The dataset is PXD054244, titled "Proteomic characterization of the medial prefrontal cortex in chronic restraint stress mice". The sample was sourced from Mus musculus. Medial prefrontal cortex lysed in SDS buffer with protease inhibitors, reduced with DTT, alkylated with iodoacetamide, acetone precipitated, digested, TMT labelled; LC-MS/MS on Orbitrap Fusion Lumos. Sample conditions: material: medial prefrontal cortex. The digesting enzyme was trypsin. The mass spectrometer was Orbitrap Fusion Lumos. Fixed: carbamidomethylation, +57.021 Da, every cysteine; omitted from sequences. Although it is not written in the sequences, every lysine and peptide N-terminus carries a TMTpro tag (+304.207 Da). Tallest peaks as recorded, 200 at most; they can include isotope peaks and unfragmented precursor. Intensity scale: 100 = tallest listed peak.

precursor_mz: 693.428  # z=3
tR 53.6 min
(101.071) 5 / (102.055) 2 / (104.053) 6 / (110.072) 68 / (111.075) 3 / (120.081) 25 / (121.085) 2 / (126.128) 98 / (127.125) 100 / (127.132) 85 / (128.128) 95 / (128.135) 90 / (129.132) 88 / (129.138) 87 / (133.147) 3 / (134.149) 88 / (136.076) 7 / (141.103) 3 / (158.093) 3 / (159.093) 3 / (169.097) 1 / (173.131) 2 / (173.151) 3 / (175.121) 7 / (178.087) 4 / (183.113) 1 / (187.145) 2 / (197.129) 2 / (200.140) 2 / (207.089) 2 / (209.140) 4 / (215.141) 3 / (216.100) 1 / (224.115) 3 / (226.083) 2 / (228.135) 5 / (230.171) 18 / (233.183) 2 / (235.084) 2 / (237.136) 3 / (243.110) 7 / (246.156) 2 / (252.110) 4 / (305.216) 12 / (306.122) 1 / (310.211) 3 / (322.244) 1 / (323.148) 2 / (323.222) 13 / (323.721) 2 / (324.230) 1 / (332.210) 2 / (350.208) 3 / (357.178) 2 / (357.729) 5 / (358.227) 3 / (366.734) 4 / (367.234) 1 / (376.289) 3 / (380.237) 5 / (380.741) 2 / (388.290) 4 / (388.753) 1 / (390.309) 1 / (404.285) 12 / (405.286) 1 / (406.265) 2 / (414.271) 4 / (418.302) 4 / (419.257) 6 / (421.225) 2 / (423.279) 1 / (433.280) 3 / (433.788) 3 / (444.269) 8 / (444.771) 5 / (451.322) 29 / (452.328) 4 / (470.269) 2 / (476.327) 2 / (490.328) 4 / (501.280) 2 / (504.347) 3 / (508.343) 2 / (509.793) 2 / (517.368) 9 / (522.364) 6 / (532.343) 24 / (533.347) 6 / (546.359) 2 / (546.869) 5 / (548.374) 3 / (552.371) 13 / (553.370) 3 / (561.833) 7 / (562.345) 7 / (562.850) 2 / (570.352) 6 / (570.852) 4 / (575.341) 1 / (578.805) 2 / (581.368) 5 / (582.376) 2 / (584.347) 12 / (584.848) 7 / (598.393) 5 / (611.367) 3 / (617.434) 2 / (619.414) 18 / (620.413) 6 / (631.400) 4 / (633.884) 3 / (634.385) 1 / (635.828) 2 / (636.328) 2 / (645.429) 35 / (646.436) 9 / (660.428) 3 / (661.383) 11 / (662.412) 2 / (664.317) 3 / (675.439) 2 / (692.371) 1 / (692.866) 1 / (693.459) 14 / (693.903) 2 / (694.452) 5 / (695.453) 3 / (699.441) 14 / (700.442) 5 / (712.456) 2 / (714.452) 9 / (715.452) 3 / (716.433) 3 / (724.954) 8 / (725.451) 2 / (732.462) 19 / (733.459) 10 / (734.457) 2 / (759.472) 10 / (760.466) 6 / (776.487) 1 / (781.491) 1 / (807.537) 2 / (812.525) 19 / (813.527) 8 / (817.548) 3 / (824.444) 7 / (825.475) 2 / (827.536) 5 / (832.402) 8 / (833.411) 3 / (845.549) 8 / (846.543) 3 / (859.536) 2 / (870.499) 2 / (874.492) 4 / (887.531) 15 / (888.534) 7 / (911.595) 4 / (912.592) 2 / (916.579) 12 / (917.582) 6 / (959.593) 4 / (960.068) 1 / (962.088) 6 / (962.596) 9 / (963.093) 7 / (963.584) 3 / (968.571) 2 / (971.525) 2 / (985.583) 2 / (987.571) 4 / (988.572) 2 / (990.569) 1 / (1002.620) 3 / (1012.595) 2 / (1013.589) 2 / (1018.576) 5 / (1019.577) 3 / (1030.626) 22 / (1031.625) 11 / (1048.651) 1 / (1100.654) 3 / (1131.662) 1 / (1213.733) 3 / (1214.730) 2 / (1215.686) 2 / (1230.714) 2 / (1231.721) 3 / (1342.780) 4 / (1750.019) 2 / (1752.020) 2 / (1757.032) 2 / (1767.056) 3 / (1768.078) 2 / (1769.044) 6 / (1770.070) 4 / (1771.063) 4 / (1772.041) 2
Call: VLQSIANHVLFTK
Conf.: 0.99
Formula: C84[13C]14H162N20[15N]4O24
Theoretical neutral mass: 2077.2545 Da
Explained intensity: 67%
Bond coverage: 12 of 12
From protein: Neurofibromin (Nf1, Q04690)
Position in protein: 1447-1459
Species: Mus musculus
Residues whose order the peaks leave open: none
Matched peaks: 451.322 (y1 +K) | 552.371 (y2 +T) | 699.441 (y3 +F) | 812.525 (y4 +L) | 911.595 (y5 +V) | 1048.651 (y6 +H) | 404.285 (b1 +V) | 517.368 (b2 +L) | 645.429 (b3 +Q) | 732.462 (b4 +S) | 845.549 (b5 +I) | 916.579 (b6 +A) | 1030.626 (b7 +N) | 584.347 (b8++ +H) | 633.884 (b9++ +V) | 714.452 (b4-H2O) | 827.536 (b5-H2O) | 575.341 (b8-H2O++) | 376.289 (a1) | 617.434 (a3) | 817.548 (a5) | 209.140 (int(HV-CO)) | 216.100 (int(QS)) | 224.115 (int(NH-CO)) | 237.136 (int(HV)) | 252.110 (int(NH)) | 323.148 (int(ANH)) | 101.071 (immonium Q) | 110.072 (immonium H) | 120.081 (immonium F) | 305.216 (intact tag) | 126.128 (reporter) | 127.125 (reporter) | 127.132 (reporter) | 128.128 (reporter) | 128.135 (reporter) | 129.132 (reporter) | 129.138 (reporter) | 133.147 (reporter) | 134.149 (reporter) | 111.075 (immonium H isotope) | 121.085 (immonium F isotope) | 405.286 (b1 isotope) | 452.328 (y1 isotope) | 553.370 (y2 isotope) | 584.848 (b8++ isotope) | 634.385 (b9++ isotope) | 646.436 (b3 isotope) | 700.442 (y3 isotope) | 715.452 (b4-H2O isotope) | 813.527 (y4 isotope) | 912.592 (y5 isotope) | 917.582 (b6 isotope) | 1031.625 (b7 isotope)
Probably co-isolated: NLINQMLTINPAK (3+, m/z 693.42): 522.364 (y2) | 532.343 (b2) | 619.414 (y3) | 733.459 (y4) | 759.472 (b4) | 846.543 (y5) | 887.531 (b5) | 1018.576 (b6) | 1131.662 (b7)